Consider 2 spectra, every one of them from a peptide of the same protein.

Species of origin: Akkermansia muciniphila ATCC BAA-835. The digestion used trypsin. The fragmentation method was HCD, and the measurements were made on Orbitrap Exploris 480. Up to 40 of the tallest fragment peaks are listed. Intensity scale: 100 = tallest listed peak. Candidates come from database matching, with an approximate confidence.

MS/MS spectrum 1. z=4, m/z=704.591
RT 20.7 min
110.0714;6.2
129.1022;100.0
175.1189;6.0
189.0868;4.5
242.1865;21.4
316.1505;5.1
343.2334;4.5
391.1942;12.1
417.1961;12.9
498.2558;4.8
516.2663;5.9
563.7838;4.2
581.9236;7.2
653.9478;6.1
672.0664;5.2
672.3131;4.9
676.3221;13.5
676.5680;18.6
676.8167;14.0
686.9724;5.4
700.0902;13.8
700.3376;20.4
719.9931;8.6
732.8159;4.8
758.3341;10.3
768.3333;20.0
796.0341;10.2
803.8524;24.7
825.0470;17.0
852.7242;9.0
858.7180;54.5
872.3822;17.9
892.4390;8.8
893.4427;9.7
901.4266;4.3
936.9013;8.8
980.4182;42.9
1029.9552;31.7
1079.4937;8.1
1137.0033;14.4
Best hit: LKTSLDVVSEHAAEEESARQEDSER
Posterior probability: 0.99
Fragment ions:
imm H	110.0714
y1	175.1189
int. TS	189.0868
b2	242.1865
int. SLD	316.1505
b3	343.2334
y3	391.1942
int. TSLD	417.1961
y15+++	581.9236
y17+++	653.9478
y24++++	676.3221
y24++++ 13C	676.5680
y24++++ 13C2	676.8167
y18+++	686.9724
parent-H2O++++	700.0902
parent-NH3++++	700.3376
y19+++	719.9931
y12++	732.8159
y20+++	758.3341
y13++	768.3333
y21+++	796.0341
y14++	803.8524
y22+++	825.0470
y23+++	858.7180
y15++	872.3822
y24+++	901.4266
y16++	936.9013
y17++	980.4182
y18++	1029.9552
y19++	1079.4937
y20++	1137.0033

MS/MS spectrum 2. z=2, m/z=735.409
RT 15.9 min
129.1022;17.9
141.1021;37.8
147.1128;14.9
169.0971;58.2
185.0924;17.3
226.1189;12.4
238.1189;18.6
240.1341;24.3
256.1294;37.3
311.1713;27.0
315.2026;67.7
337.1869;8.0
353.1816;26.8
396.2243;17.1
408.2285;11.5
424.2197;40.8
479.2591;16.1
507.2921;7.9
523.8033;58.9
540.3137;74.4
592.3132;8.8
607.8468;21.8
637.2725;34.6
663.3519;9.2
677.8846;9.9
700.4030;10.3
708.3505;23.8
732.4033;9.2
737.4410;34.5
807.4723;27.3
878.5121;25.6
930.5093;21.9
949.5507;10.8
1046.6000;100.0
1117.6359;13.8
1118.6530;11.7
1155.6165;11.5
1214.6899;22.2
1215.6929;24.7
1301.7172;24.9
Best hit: APSPAPAAAPVPQPAK
Posterior probability: 0.98
Fragment ions:
y1-H2O	129.1022
a2	141.1021
y1	147.1128
b2	169.0971
int. PS	185.0924
int. PQ	226.1189
b3-H2O	238.1189
int. APA	240.1341
b3	256.1294
int. APAA	311.1713
y3	315.2026
int. PAPA	337.1869
b4	353.1816
a5	396.2243
b5	424.2197
int. PAPAAA	479.2591
int. PAAAPV	507.2921
y11++	523.8033
y5	540.3137
b7	592.3132
y13++	607.8468
b8	663.3519
y8	807.4723
y9	878.5121
b11	930.5093
y10	949.5507
y11	1046.6000
y12	1117.6359
b13	1155.6165
y13	1214.6899
y13 13C	1215.6929
y14	1301.7172

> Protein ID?
Uncharacterized protein (Amuc_1485, B2UL34).

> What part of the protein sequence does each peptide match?
LKTSLDVVSEHAAEEESARQEDSER (46-70), APSPAPAAAPVPQPAK (272-287).

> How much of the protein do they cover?
The protein has 334 residues and they cover 41 of them (12%).